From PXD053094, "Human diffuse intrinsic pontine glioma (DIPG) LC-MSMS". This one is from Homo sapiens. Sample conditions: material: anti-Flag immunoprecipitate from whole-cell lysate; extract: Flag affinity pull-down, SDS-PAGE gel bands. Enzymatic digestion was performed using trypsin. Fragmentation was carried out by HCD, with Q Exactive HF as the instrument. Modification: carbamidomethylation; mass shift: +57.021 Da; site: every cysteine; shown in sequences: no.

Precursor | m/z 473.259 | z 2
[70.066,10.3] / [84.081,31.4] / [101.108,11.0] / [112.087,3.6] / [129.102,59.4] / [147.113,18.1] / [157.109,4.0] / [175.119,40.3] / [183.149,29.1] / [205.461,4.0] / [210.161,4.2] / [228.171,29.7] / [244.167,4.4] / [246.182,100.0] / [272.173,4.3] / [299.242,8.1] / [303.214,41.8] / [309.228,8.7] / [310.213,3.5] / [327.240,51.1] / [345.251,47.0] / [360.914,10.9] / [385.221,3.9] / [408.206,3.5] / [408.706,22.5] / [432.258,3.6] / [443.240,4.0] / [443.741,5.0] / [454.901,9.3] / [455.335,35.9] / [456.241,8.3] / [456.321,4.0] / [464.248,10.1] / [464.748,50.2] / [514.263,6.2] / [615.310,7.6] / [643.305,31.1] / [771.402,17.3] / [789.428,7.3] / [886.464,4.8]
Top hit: RVEEEKR (probable)
PTMs: none; Cleavages seen: 4 of 6; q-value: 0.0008
Assignments: immonium K-NH3 (84.081) | immonium K (101.108) | immonium R-NH3 (112.087) | y1-H2O (157.109) | y1 (175.119) | y2 (303.214) | b3 (385.221) | y3 (432.258) | parent-NH3^2 (464.748) | b4 (514.263) | a5 (615.310) | b5 (643.305) | b6 (771.402)